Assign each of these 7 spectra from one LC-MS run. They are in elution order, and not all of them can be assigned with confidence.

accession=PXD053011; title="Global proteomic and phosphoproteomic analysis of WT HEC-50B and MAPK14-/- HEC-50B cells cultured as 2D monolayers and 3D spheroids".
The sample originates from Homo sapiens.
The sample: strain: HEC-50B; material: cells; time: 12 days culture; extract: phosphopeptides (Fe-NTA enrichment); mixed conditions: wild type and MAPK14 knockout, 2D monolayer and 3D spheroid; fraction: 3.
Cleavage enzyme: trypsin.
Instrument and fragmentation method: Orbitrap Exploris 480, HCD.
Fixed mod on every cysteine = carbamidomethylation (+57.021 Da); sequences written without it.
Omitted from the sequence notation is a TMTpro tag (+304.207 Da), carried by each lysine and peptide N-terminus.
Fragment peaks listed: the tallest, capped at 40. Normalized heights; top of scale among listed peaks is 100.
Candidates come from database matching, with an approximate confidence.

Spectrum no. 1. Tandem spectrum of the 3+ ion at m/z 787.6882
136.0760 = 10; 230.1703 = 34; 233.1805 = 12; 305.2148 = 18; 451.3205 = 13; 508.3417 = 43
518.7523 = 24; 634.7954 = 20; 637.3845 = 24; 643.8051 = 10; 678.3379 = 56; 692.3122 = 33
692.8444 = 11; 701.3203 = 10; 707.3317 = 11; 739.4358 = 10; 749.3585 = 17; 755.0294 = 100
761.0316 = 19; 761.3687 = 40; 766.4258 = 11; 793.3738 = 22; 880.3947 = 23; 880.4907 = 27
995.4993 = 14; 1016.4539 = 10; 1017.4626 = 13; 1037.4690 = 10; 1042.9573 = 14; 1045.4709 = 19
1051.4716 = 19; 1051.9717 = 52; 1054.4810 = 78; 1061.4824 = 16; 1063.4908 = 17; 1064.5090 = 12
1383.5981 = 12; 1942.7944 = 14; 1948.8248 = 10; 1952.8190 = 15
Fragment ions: 451.3205 = y1 +K | 508.3417 = y2 +G | 637.3845 = y3 +E | 766.4258 = y4 +E | 995.4993 = y6 +DN | 678.3379 = b4 | 880.3947 = b6 +SD | 518.7523 = b7(2+) +R | 1064.5090 = y7-H3PO4 | 793.3738 = y11-H3PO4(2+) | 634.7954 = b9-H3PO4(2+) | 1383.5981 = b10-H3PO4 | 692.3122 = b10-H3PO4(2+) | 755.0294 = precursor-H3PO4(3+) | 136.0760 = immonium Y | 305.2148 = tag ion
Proposed peptides:
1. GSNDSDRYS(+79.97)DNEEGK [99%]
Chemical formula: C80[13C]14H148N23[15N]4O41P | Theoretical neutral mass: 2360.0415 Da | Species: Homo sapiens

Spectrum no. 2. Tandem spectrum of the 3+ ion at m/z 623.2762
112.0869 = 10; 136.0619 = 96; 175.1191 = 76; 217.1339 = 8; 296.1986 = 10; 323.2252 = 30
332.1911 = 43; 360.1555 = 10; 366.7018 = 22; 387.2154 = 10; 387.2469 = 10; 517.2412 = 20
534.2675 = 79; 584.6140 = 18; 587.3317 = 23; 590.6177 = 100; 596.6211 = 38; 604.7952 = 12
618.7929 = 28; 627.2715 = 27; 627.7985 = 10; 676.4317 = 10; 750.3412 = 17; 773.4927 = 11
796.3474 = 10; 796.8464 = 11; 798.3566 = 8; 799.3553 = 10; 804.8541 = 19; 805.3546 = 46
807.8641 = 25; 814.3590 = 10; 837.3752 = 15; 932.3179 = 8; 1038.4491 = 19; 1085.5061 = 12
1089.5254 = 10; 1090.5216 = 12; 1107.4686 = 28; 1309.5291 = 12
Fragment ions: 175.1191 = y1 +R | 534.2675 = y4 +PFD | 750.3412 = y6 +SE | 837.3752 = y7 +S | 1038.4491 = y10 +GGS | 332.1911 = b3(2+) +RSD | 517.2412 = y4-NH3 | 1107.4686 = y11-H3PO4 | 1309.5291 = y13-H3PO4 | 366.7018 = b4-H3PO4(2+) | 618.7929 = b10-H3PO4(2+) | 590.6177 = precursor-H3PO4(3+) | 360.1555 = int. PFD | 112.0869 = immonium R-NH3
Proposed peptides:
1. RSDS(+79.97)GGSSSEPFDR [99%]
Chemical formula: C66[13C]7H116N21[15N]2O32P | Theoretical neutral mass: 1866.8070 Da | Species: Homo sapiens

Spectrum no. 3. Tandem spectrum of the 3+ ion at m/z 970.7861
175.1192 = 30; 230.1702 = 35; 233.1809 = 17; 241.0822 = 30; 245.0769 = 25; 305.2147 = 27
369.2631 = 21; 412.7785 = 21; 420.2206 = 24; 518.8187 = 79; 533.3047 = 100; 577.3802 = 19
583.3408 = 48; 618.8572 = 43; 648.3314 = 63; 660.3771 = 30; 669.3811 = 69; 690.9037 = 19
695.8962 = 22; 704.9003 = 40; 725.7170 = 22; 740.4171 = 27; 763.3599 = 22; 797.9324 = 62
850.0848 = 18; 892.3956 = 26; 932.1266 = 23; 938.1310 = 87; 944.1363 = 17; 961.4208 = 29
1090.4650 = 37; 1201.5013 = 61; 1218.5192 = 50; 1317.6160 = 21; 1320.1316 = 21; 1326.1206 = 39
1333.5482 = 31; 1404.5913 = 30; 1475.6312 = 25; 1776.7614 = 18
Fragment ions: 175.1192 = y1 +R | 420.2206 = y4 +SAS | 533.3047 = y5 +L | 648.3314 = y6 +D | 763.3599 = y7 +D | 892.3956 = y8 +E | 369.2631 = b1(2+) +K | 412.7785 = b2(2+) +S | 518.8187 = b4(2+) +PD | 583.3408 = b5(2+) +E | 618.8572 = b6(2+) +A | 669.3811 = b7(2+) +T | 704.9003 = b8(2+) +A | 740.4171 = b9(2+) +A | 797.9324 = b10(2+) +D | 961.4208 = y9-H3PO4 | 1090.4650 = y10-H3PO4 | 1218.5192 = y11-H3PO4 | 1333.5482 = y12-H3PO4 | 1404.5913 = y13-H3PO4 | 1475.6312 = y14-H3PO4 | 1776.7614 = y17-H3PO4 | 660.3771 = b7-H2O(2+) | 695.8962 = b8-H2O(2+) | 938.1310 = precursor-H3PO4(3+) | 245.0769 = int. DE | 305.2147 = tag ion
Proposed peptides:
1. KSPDEATAADQES(+79.97)EDDLSASR [99%]
Chemical formula: C103[13C]14H191N28[15N]4O51P | Theoretical neutral mass: 2909.3425 Da | Species: Homo sapiens

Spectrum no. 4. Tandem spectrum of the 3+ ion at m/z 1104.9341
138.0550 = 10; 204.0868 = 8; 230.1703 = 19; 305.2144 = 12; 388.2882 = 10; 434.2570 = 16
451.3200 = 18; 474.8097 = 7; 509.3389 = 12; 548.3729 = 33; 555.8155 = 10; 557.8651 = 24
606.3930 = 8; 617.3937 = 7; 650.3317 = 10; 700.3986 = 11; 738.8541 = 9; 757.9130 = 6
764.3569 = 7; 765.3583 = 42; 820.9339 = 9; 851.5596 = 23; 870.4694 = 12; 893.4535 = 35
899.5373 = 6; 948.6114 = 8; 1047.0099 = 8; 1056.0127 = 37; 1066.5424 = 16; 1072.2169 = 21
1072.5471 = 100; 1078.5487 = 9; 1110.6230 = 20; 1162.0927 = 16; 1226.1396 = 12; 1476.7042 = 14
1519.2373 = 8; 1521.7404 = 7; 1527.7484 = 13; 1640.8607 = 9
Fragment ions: 451.3200 = y1 +K | 700.3986 = y6(2+) | 434.2570 = b1 +E | 893.4535 = b6 | 305.2144 = tag ion
Proposed peptides:
1. EAGTETGGENNDKEEEEKK with an M+2 precursor [50%]
2. ESQPEMSPALHLM(+15.99)QNLDTKSK [5%]
The fragments do not clearly separate these candidates.

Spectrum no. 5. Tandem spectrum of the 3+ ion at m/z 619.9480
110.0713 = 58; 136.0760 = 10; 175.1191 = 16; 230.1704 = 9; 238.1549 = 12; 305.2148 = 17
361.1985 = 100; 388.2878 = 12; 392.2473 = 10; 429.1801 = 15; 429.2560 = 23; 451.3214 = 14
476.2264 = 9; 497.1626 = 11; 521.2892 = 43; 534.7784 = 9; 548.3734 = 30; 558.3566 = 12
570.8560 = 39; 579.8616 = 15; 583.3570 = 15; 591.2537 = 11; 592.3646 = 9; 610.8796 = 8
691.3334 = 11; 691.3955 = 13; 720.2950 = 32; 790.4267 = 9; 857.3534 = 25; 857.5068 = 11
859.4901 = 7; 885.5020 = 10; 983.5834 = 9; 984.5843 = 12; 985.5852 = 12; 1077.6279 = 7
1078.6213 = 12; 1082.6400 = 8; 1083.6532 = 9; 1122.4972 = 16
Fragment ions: 175.1191 = y1 +R | 361.1985 = y2 +W | 476.2264 = y3 +D | 591.2537 = y4 +D | 720.2950 = y5 +E | 857.3534 = y6 +H | 429.1801 = y6(2+) | 392.2473 = b1 +S | 521.2892 = b2 +E | 790.4267 = b5-H3PO4 | 592.3646 = a3 | 497.1626 = int. EVTS(+79.97) | 110.0713 = immonium H | 305.2148 = tag ion
Proposed peptides:
1. SEVTS(+79.97)LHEDDWR [60%]
2. SEVT(+79.97)SLHEDDWR [40%]
The fragments leave the site open.
Species: Homo sapiens

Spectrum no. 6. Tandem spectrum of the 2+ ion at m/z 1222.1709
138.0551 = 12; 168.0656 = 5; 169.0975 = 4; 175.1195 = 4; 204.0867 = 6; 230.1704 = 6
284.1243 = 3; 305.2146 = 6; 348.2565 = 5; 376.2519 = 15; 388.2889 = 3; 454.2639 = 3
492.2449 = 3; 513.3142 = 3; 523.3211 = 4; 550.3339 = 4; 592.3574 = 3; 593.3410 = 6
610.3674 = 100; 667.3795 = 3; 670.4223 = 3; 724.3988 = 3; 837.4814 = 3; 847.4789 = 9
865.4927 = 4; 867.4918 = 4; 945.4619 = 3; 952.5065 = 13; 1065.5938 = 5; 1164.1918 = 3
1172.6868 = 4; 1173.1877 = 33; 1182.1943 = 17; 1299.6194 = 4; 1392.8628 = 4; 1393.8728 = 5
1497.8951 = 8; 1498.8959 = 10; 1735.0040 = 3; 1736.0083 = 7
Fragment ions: 175.1195 = y1 +R | 513.3142 = y5 | 610.3674 = y6 +P | 945.4619 = y9 +PGT(+79.97) | 376.2519 = b1 +A | 523.3211 = b2 +F | 667.3795 = b4 +GS | 724.3988 = b5 +G | 837.4814 = b6 +I | 952.5065 = b7 +D | 1065.5938 = b8 +I | 1497.8951 = b9 +K | 593.3410 = y6-NH3 | 847.4789 = y9-H3PO4 | 1392.8628 = y11-H3PO4 | 1735.0040 = b12-H3PO4 | 348.2565 = a1 | 1172.6868 = precursor-H3PO4(2+) | 305.2146 = tag ion | 1173.1877 = precursor-H3PO4(2+) iso1 | 1393.8728 = y11-H3PO4 iso1 | 1498.8959 = b9 iso1 | 1736.0083 = b12-H3PO4 iso1
Proposed peptides:
1. AFGSGIDIKPGT(+79.97)PPIAGR with an M+1 precursor [99%]
Chemical formula: C95[13C]14H179N24[15N]4O32P | Theoretical neutral mass: 2441.3329 Da | Species: Homo sapiens

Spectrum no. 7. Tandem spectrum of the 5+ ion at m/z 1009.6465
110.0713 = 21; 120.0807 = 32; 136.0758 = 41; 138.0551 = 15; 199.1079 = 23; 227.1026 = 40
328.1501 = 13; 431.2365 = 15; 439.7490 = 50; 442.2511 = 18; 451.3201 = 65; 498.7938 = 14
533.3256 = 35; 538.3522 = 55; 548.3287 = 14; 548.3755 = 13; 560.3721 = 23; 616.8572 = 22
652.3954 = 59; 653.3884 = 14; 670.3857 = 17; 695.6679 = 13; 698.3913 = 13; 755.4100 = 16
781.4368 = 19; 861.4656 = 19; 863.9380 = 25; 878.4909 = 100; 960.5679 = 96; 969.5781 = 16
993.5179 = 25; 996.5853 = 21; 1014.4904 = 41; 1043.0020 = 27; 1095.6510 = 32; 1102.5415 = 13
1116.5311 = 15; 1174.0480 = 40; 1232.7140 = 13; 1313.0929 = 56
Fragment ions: 451.3201 = y1 +K | 538.3522 = y2 +S | 652.3954 = y3 +N | 781.4368 = y4 +E | 878.4909 = y5 +P | 439.7490 = y5(2+) | 993.5179 = y6 +D | 533.3256 = b2 +LD | 670.3857 = b3 +H | 442.2511 = b5(2+) +VN | 996.5853 = b6 +I | 498.7938 = b6(2+) | 1095.6510 = b7 +V | 548.3287 = b7(2+) | 1232.7140 = b8 +H | 616.8572 = b8(2+) | 698.3913 = b9(2+) +Y | 755.4100 = b10(2+) +N | 863.9380 = b12(2+) +GC | 1014.4904 = b14(2+) +WD | 1043.0020 = b15(2+) +G | 695.6679 = b15(3+) | 1116.5311 = b16(2+) +F | 1174.0480 = b17(2+) +D | 1313.0929 = b19(2+) +YD | 861.4656 = y5-NH3 | 431.2365 = y5-NH3(2+) | 199.1079 = int. PE-CO | 227.1026 = int. PE | 328.1501 = int. PET | 110.0713 = immonium H | 120.0807 = immonium F | 136.0758 = immonium Y
Proposed peptides:
1. LDHVNIVHYNGCWDGFDYDPETSDDSLESSDYDPENSK with an M+1 precursor [90%]
Chemical formula: C206[13C]14H314N50[15N]4O80S | Theoretical neutral mass: 5042.2234 Da | Species: Homo sapiens